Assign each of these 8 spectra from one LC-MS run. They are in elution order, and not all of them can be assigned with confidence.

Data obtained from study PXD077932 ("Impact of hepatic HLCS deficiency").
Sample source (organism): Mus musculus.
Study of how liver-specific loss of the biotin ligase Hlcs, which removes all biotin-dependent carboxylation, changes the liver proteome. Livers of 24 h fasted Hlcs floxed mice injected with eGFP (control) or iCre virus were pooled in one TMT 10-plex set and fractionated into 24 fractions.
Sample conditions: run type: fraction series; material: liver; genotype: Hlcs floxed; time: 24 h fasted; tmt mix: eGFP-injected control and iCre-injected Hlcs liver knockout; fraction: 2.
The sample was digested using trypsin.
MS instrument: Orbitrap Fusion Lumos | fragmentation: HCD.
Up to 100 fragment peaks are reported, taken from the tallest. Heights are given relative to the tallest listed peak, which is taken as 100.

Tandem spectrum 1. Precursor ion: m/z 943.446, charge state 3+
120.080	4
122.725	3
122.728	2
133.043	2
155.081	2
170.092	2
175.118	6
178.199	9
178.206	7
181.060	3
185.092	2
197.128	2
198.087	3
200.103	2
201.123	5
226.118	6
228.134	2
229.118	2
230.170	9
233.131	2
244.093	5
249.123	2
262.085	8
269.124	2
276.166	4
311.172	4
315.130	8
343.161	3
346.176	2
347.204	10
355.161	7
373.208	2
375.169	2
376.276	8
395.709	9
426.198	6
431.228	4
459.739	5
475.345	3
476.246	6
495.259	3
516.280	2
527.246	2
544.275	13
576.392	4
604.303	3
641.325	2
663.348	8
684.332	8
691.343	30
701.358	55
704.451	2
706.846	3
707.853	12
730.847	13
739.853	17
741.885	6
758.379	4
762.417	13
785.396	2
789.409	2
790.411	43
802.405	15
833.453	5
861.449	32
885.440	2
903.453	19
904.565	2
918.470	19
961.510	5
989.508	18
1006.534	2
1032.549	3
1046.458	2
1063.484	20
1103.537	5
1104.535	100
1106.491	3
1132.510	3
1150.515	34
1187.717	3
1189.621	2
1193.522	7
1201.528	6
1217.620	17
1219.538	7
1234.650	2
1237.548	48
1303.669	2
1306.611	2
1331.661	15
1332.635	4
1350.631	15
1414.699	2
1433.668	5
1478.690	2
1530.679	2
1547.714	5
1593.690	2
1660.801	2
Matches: {"(tmt)-PGC(cam)FVAGADINM(ox)LSSC(cam)TTPQEATR": "99%"}
From protein: Trifunctional enzyme subunit alpha, mitochondrial (Hadha, Q8BMS1)
Position in protein: 95-118
Identified fragments:
- imm(F), 120.080
- imm(C(cam)), 133.043
- y1, 175.118
- AGA internal, 200.103
- LS internal, 201.123
- PQ internal, 226.118
- IN internal, 228.134
- DI internal, 229.118
- whole tag, 230.170
- GAD internal, 244.093
- NM(ox) internal, 262.085
- y2, 276.166
- AGAD internal, 315.130
- DIN internal, 343.161
- y3, 347.204
- PQE internal, 355.161
- INM(ox) internal, 375.169
- PQEA internal, 426.198
- y4, 476.246
- a3, 516.280
- PQEAT internal, 527.246
- b3, 544.275
- y5, 604.303
- a4, 663.348
- y6-NH3, 684.332
- b4, 691.343
- y6, 701.358
- a5, 762.417
- b5, 790.411
- y7, 802.405
- a6, 833.453
- b6, 861.449
- y8-H2O, 885.440
- y8, 903.453
- b7, 918.470
- a8, 961.510
- b8, 989.508
- y9-NH3, 1046.458
- y9, 1063.484
- b9, 1104.535
- y10-H2O, 1132.510
- y10, 1150.515
- a10, 1189.621
- b10, 1217.620
- y11-H2O, 1219.538
- y11, 1237.548
- a11, 1303.669
- b11, 1331.661
- y12, 1350.631
- b12-CH4SO, 1414.699
- y13-CH4SO, 1433.668
- b12, 1478.690
- y14-CH4SO, 1547.714
- y14-H2O, 1593.690
- b14-H2O, 1660.801

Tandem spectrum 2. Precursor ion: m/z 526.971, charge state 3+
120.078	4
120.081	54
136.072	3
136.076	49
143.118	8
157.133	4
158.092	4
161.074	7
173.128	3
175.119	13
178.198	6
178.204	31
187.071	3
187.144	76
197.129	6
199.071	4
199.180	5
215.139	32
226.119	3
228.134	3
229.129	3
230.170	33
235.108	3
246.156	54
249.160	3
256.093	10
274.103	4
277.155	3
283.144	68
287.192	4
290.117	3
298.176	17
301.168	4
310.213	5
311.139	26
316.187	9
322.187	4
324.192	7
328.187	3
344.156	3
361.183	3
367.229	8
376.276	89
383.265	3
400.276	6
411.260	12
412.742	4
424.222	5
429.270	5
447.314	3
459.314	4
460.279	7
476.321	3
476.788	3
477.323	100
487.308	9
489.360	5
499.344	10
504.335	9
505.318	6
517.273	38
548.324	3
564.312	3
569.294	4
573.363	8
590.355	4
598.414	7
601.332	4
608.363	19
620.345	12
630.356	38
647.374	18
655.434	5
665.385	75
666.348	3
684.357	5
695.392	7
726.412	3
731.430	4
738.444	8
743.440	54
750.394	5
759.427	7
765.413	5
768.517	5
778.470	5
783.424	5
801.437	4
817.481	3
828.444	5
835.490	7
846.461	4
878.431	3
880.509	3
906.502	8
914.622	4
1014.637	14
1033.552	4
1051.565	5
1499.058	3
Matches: {"TLTIVDTGIGMTK(tmt)": "50%", "TLTLVDTGIGMTK(tmt)": "50%"}
Leucine and isoleucine cannot be told apart here.
Identified fragments (top candidate):
- a2, 187.144
- b2-H2O, 197.129
- b2, 215.139
- GIG internal, 228.134
- whole tag, 230.170
- DTG-H2O internal, 256.093
- DTG internal, 274.103
- GMT internal, 290.117
- b3-H2O, 298.176
- b3, 316.187
- y4-H2O++, 324.192
- IVD internal, 328.187
- y1, 376.276
- b4-H2O, 411.260
- b4, 429.270
- y2-H2O, 459.314
- y2, 477.323
- y3-H2O, 590.355
- y3, 608.363
- y4-H2O, 647.374
- y4, 665.385
- y5, 778.470
- b8-H2O, 783.424
- b8, 801.437
- y6-H2O, 817.481
- y6, 835.490
- y8-H2O, 1033.552
- y8, 1051.565

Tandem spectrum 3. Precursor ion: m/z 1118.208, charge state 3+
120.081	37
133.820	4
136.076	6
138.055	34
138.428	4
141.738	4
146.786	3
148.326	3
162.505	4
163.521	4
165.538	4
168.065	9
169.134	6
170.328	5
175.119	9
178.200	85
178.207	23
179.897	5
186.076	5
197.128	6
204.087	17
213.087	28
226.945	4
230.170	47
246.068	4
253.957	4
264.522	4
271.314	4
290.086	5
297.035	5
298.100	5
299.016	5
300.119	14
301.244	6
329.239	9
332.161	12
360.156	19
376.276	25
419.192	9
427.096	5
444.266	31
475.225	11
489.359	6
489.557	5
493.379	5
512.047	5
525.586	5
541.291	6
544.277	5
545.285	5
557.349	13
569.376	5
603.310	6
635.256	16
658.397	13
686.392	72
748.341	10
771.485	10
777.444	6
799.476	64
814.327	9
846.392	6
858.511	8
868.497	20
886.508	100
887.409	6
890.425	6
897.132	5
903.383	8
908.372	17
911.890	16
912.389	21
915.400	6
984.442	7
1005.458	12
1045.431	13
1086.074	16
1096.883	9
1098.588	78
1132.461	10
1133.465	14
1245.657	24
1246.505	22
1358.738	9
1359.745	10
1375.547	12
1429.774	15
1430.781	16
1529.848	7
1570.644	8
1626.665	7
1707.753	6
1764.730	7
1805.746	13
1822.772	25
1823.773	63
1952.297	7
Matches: {"(tmt)-VDLEISPDFLAVPVGGHENSHC(cam)IC(cam)GNER selected as M+2": "99%"}
From protein: Pregnancy zone protein (Pzp, Q61838)
Position in protein: 838-865
Identified fragments:
- imm(F), 120.081
- VP-CO internal, 169.134
- y1, 175.119
- VP internal, 197.128
- PD internal, 213.087
- whole tag, 230.170
- SPD internal, 300.119
- a1, 301.244
- b1, 329.239
- PDF internal, 360.156
- b2, 444.266
- y4, 475.225
- PDFLA internal, 544.277
- PDFLA internal isotope, 545.285
- b3, 557.349
- y5, 635.256
- a4, 658.397
- b4, 686.392
- y6, 748.341
- a5, 771.485
- b5, 799.476
- a6, 858.511
- b6-H2O, 868.497
- b6, 886.508
- y16-NH3++, 903.383
- y7, 908.372
- y16++, 911.890
- y16++ isotope, 912.389
- y8, 1045.431
- b8, 1098.588
- y9, 1132.461
- y9 isotope, 1133.465
- b9, 1245.657
- y10, 1246.505
- b10, 1358.738
- b10 isotope, 1359.745
- y11, 1375.547
- b11, 1429.774
- b11 isotope, 1430.781
- y16-NH3, 1805.746
- y16, 1822.772
- y16 isotope, 1823.773

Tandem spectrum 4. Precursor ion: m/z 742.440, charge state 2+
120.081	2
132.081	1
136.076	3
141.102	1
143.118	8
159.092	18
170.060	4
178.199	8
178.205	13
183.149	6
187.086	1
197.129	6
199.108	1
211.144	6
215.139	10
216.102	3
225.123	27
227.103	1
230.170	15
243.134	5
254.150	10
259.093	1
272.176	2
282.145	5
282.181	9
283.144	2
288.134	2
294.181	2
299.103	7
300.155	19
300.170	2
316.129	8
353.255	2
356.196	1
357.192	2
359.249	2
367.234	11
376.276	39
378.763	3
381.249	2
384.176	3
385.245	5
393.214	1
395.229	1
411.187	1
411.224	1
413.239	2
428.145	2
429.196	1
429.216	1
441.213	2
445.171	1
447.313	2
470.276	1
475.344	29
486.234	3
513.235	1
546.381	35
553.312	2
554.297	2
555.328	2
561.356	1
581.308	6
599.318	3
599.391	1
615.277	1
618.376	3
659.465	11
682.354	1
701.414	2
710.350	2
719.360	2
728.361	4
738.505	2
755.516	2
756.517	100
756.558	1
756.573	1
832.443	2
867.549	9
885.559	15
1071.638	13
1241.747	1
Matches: {"ELGIWEPLAVK(tmt)": "99%"}
From protein: T-complex protein 1 subunit gamma (Cct3, P80318)
Position in protein: 492-502
Identified fragments:
- imm(W), 159.092
- PL-CO internal, 183.149
- EP-CO internal, 199.108
- PL internal, 211.144
- a2, 215.139
- b2-H2O, 225.123
- EP internal, 227.103
- whole tag, 230.170
- b2, 243.134
- IW-CO internal, 272.176
- b3-H2O, 282.145
- PLA internal, 282.181
- WE-CO internal, 288.134
- b3, 300.155
- IW internal, 300.170
- WE internal, 316.129
- GIW internal, 357.192
- y1-NH3, 359.249
- y1, 376.276
- y5++, 378.763
- PLAV internal, 381.249
- a4, 385.245
- b4-H2O, 395.229
- EPLA internal, 411.224
- b4, 413.239
- IWE internal, 429.216
- LGIW internal, 470.276
- y2, 475.344
- GIWE internal, 486.234
- y3, 546.381
- b5-H2O, 581.308
- b5, 599.318
- y4, 659.465
- b6-H2O, 710.350
- b6, 728.361
- y5, 756.517
- y6-H2O, 867.549
- y6, 885.559
- y7, 1071.638
- y9, 1241.747

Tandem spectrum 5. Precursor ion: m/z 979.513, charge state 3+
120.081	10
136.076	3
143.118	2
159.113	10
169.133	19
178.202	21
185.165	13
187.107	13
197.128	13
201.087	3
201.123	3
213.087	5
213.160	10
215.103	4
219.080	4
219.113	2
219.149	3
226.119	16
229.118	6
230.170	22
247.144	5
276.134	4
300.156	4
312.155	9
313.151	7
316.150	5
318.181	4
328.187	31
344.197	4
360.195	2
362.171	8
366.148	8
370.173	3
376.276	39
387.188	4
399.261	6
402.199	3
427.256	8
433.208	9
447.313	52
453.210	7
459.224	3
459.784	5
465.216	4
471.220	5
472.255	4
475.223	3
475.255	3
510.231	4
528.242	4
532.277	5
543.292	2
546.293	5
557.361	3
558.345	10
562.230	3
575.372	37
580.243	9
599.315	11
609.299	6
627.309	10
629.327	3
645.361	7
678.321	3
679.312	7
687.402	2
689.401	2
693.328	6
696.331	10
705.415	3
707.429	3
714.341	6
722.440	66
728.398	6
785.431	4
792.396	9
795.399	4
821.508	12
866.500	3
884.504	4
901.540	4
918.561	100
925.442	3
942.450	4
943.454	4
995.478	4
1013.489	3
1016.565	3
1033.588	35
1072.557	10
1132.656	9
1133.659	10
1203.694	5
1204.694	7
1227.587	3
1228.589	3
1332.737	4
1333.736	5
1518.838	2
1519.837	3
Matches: {"VIDVFAM(ox)PQSGTGVSVEAVDPVFQAK(tmt)": "99%"}
From protein: 26S proteasome non-ATPase regulatory subunit 14 (Psmd14, O35593)
Position in protein: 69-94
Identified fragments:
- imm(F), 120.081
- VS-CO internal, 159.113
- PV-CO internal, 169.133
- a2, 185.165
- VS internal, 187.107
- PV internal, 197.128
- EA internal, 201.087
- ID-CO internal, 201.123
- DP internal, 213.087
- b2, 213.160
- DV internal, 215.103
- AM(ox) internal, 219.080
- FA internal, 219.113
- VF-CO internal, 219.149
- PQ internal, 226.119
- ID internal, 229.118
- whole tag, 230.170
- VF internal, 247.144
- FQ internal, 276.134
- VEA internal, 300.156
- VDP internal, 312.155
- PQS internal, 313.151
- SVE internal, 316.150
- VFA internal, 318.181
- b3, 328.187
- PVF internal, 344.197
- DVF internal, 362.171
- FAM(ox) internal, 366.148
- PQSG internal, 370.173
- y1, 376.276
- SVEA internal, 387.188
- a4, 399.261
- b4, 427.256
- DVFA internal, 433.208
- y2, 447.313
- DPVF internal, 459.224
- y6++, 459.784
- VFAM(ox) internal, 465.216
- PQSGT internal, 471.220
- PVFQ internal, 472.255
- IDVF internal, 475.255
- PQSGTG internal, 528.242
- PVFQA internal, 543.292
- y3-H2O, 557.361
- y3-NH3, 558.345
- y3, 575.372
- b6, 645.361
- y4-NH3, 705.415
- y4, 722.440
- b7-CH4SO, 728.398
- b7, 792.396
- y5, 821.508
- y6-NH3, 901.540
- y6, 918.561
- y7-NH3, 1016.565
- y7, 1033.588
- y8, 1132.656
- y8 isotope, 1133.659
- y9, 1203.694
- y9 isotope, 1204.694
- y10, 1332.737
- y10 isotope, 1333.736
- y12, 1518.838
- y12 isotope, 1519.837

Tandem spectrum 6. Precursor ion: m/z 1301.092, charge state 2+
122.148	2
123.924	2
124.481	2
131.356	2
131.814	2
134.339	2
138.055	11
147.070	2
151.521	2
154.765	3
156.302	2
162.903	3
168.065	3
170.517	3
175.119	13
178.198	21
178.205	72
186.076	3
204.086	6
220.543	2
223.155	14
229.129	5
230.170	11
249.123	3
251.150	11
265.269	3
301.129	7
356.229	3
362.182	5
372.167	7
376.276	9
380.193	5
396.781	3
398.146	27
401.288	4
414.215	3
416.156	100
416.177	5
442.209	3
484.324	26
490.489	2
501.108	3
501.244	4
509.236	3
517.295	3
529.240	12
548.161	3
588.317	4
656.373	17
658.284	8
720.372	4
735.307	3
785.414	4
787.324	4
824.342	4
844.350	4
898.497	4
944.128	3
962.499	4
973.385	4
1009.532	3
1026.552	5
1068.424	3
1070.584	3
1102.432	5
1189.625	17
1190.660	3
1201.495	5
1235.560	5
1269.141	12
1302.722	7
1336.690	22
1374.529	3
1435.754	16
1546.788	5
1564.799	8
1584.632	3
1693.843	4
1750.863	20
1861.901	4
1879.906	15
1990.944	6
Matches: {"DYHIEEGEEVFYQLEGDM(ox)ILR": "99%"}
From protein: 3-hydroxyanthranilate 3,4-dioxygenase (Haao, Q78JT3)
Position in protein: 45-65
Identified fragments:
- y1, 175.119
- HIE-H2O internal, 362.182
- HIE internal, 380.193
- b3-H2O, 398.146
- y3, 401.288
- YHI internal, 414.215
- b3, 416.156
- y4-CH4SO, 484.324
- a4, 501.244
- HIEE internal, 509.236
- b4, 529.240
- y6-CH4SO, 656.373
- b5, 658.284
- y6, 720.372
- y7-CH4SO, 785.414
- b6, 787.324
- b7, 844.350
- y8-CH4SO, 898.497
- y8, 962.499
- b8, 973.385
- y9-CH4SO, 1026.552
- b9, 1102.432
- y10-CH4SO, 1189.625
- b10, 1201.495
- y11-CH4SO, 1336.690
- y12-CH4SO, 1435.754
- y13-CH4SO, 1564.799
- y14-CH4SO, 1693.843
- y15-CH4SO, 1750.863
- y16-CH4SO, 1879.906

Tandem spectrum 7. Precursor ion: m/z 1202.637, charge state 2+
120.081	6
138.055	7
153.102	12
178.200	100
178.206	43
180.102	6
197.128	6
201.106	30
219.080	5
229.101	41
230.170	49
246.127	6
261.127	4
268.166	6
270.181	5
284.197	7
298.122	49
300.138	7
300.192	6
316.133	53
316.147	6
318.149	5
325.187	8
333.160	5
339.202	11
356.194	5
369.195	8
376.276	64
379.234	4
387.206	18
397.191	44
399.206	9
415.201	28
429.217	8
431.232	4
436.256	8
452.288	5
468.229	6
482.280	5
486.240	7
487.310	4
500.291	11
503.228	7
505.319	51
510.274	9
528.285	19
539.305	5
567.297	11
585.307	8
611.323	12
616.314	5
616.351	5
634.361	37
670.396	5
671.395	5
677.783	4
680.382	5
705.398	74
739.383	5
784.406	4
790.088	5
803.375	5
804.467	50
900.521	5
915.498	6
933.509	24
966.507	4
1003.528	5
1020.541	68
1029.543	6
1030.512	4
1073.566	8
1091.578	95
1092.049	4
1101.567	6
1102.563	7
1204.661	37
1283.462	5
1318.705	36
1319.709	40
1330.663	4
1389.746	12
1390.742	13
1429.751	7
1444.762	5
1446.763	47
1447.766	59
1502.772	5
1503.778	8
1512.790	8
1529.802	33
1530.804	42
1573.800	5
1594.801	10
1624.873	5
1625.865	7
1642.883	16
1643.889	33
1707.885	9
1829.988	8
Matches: {"LGIPM(ox)SVLMGANIASEVAEEK(tmt)": "70%", "LGIPMSVLM(ox)GANIASEVAEEK(tmt)": "25%"}
Positional isomers that this scan does not fully resolve.
From protein: Glycerol-3-phosphate dehydrogenase [NAD(+)], cytoplasmic (Gpd1, P13707)
Position in protein: 140-160
Identified fragments (top candidate):
- b2-H2O, 153.102
- whole tag, 230.170
- GIP internal, 268.166
- b3, 284.197
- SVL internal, 300.192
- GANI internal, 356.194
- y1, 376.276
- GIPM(ox) internal, 415.201
- SVLM internal, 431.232
- y2-H2O, 487.310
- a5, 500.291
- y2, 505.319
- b5-H2O, 510.274
- b5, 528.285
- y3-H2O, 616.351
- y3, 634.361
- y4, 705.398
- y5, 804.467
- y6-H2O, 915.498
- y6, 933.509
- y7, 1020.541
- y8-H2O, 1073.566
- y8, 1091.578
- y9, 1204.661
- y10, 1318.705
- y10 isotope, 1319.709
- y11, 1389.746
- y11 isotope, 1390.742
- y12, 1446.763
- y12 isotope, 1447.766

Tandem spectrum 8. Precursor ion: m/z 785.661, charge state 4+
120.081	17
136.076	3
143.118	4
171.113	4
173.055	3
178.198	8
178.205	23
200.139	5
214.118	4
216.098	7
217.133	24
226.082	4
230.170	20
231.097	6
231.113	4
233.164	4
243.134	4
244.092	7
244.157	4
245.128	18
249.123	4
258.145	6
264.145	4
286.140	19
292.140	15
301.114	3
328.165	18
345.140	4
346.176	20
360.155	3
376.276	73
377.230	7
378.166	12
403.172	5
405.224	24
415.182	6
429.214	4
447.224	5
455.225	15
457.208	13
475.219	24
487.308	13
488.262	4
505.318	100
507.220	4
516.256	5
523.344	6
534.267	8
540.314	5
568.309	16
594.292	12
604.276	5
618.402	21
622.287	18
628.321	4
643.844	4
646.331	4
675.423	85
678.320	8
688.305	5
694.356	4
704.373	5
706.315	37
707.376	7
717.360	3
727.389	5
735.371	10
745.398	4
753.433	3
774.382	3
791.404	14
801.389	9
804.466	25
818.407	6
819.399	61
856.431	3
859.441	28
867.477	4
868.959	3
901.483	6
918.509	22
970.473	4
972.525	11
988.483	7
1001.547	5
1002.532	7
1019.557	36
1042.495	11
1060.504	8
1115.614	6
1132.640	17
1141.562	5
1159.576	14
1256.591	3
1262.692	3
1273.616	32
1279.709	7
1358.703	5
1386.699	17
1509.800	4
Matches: {"DGIEPGHIPGSVNIPFTEFLTNEGLEK(tmt)": "99%"}
From protein: 3-mercaptopyruvate sulfurtransferase (Mpst, Q99J99)
Position in protein: 198-224
Identified fragments:
- imm(F), 120.081
- GI-CO internal, 143.118
- GI internal, 171.113
- b2, 173.055
- VN internal, 214.118
- TN internal, 216.098
- PF-CO internal, 217.133
- NE-H2O internal, 226.082
- whole tag, 230.170
- TE internal, 231.097
- FT-H2O internal, 231.113
- IE internal, 243.134
- NE internal, 244.092
- y2-H2O++, 244.157
- PF internal, 245.128
- FT internal, 249.123
- a3, 258.145
- b3, 286.140
- PGH internal, 292.140
- NEG internal, 301.114
- PFT-H2O internal, 328.165
- TNE internal, 345.140
- PFT internal, 346.176
- FTE-H2O internal, 360.155
- y1, 376.276
- FTE internal, 378.166
- PGHI internal, 405.224
- b4, 415.182
- PGSVN internal, 455.225
- PFTE internal, 475.219
- y2-H2O, 487.308
- y2, 505.318
- PGSVNI internal, 568.309
- y3, 618.402
- PFTEF internal, 622.287
- y4, 675.423
- a7, 678.320
- b7-H2O, 688.305
- b7, 706.315
- PFTEFL internal, 735.371
- a8, 791.404
- b8-H2O, 801.389
- y5, 804.466
- b8, 819.399
- y6-NH3, 901.483
- y6, 918.509
- y7-H2O, 1001.547
- y7-NH3, 1002.532
- y7, 1019.557
- b11-H2O, 1042.495
- b11, 1060.504
- y8-NH3, 1115.614
- y8, 1132.640
- b12-H2O, 1141.562
- b12, 1159.576
- b13-NH3, 1256.591
- y9-NH3, 1262.692
- b13, 1273.616
- y9, 1279.709
- a14, 1358.703
- b14, 1386.699
- y11, 1509.800